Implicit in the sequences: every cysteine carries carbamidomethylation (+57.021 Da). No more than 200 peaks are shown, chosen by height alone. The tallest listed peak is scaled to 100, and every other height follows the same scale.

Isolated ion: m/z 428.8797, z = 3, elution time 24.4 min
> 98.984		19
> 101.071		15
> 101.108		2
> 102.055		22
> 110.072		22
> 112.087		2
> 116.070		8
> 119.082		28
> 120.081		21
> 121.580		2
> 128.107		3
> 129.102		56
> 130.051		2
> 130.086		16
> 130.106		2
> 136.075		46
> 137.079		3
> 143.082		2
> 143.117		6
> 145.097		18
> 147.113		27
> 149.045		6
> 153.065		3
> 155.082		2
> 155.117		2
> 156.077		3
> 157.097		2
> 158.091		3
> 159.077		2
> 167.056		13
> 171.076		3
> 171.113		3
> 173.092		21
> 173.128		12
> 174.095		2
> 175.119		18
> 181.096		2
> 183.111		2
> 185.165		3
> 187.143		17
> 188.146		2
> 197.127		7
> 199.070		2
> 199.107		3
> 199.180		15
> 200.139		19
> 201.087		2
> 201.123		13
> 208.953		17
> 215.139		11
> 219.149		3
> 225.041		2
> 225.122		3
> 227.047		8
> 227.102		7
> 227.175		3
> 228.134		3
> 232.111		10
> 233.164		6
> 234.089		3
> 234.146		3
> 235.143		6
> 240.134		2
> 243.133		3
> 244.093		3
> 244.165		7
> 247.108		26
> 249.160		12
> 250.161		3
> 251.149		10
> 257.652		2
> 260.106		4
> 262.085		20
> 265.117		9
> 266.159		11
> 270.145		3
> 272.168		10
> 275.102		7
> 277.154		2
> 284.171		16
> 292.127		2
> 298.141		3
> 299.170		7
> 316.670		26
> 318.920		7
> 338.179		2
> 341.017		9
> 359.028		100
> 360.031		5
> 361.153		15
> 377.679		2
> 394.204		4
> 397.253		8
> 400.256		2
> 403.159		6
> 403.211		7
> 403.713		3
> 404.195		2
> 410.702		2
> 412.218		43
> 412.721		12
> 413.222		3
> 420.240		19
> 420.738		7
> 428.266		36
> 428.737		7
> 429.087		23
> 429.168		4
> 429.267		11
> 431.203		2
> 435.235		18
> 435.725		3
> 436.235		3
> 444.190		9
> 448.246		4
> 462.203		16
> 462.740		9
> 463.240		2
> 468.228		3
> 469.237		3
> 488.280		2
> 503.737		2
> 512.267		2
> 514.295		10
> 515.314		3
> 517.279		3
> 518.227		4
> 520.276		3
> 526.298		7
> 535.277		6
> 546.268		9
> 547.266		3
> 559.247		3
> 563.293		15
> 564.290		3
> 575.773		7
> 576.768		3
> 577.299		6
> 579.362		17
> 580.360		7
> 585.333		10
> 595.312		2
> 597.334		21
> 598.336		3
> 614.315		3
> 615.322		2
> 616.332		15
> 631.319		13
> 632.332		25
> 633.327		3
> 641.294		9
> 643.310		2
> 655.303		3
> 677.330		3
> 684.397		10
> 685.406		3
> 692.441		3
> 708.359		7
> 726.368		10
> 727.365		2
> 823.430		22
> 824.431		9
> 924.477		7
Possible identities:
- TCVTPEAELHK [0.99]
Chemical formula: C54H89N15O19S
Monoisotopic mass: 1283.6180 Da
Intensity explained: 29%
Backbone bonds with an ion: 9 of 10
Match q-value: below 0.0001
Neutral mass: 1283.617 Da
Ions assigned:
129.10	y1-H2O
412.22	y7++
147.11	y1
110.07	imm H
823.43	y7
102.06	imm E
597.33	y5
262.09	b2
462.20	b4
284.17	y2
130.09	y1-NH3
361.15	b3
412.72	y7++ isotope
266.16	y2-H2O
726.37	y6
824.43	y7 isotope
444.19	b4-H2O
462.74	y8++
397.25	y3
299.17	y5++
708.36	y6-H2O
403.21	y7-H2O++
526.30	y4
924.48	y8
598.34	y5 isotope
559.25	b5
298.14	internal PEA
413.22	y7++ 2nd isotope
234.09	a2
403.71	y7-H2O++ isotope
130.11	y1-H2O isotope
727.37	y6 isotope
463.24	y8++ isotope
101.11	imm K

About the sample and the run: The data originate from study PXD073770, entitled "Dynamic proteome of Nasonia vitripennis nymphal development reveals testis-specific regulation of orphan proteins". The material is from Nasonia vitripennis. The peptides result from digestion with trypsin. Data were collected on Q Exactive HF.